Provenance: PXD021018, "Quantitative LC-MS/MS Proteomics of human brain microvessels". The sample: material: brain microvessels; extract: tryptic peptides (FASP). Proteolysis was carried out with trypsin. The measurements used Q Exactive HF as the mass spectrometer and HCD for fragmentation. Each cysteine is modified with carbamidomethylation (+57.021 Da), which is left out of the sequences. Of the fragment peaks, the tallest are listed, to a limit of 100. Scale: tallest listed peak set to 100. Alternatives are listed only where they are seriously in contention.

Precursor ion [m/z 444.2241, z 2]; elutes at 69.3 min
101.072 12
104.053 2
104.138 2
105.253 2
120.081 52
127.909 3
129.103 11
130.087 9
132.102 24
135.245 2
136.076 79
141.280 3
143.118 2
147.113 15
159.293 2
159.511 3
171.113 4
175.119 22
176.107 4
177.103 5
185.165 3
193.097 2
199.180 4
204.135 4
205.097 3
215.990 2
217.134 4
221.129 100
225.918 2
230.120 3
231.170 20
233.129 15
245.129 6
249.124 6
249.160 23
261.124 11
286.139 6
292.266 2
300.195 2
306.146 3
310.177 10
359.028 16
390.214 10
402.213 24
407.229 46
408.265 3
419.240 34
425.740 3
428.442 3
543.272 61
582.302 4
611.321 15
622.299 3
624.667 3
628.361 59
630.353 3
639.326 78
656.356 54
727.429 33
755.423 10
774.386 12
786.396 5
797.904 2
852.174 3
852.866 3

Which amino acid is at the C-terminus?
Arginine, R.

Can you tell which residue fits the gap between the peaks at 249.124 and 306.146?
The gap amounts to 57.022; the matching residue is glycine (G) at residue mass 57.021.

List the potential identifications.
* TFGYPFR (95%)

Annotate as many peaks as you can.
175.119: y1 | 419.240: y3 | 582.302: y4 | 639.326: y5 | 786.396: y6 | 249.124: b2 | 306.146: b3 | 402.213: y3-NH3 | 622.299: y5-NH3 | 221.129: a2 | 177.103: int(FG-CO) | 205.097: int(FG) | 217.134: int(PF-CO) | 233.129: int(YP-CO) | 245.129: int(PF) | 261.124: int(YP) | 120.081: F immonium | 136.076: Y immonium

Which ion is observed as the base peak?
The peak at m/z 221.129 is a2: the first 2 residues (TF), charge 1+, minus CO.

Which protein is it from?
Synaptophysin-like protein 1 (SYPL1, Q16563), residues 77 to 83.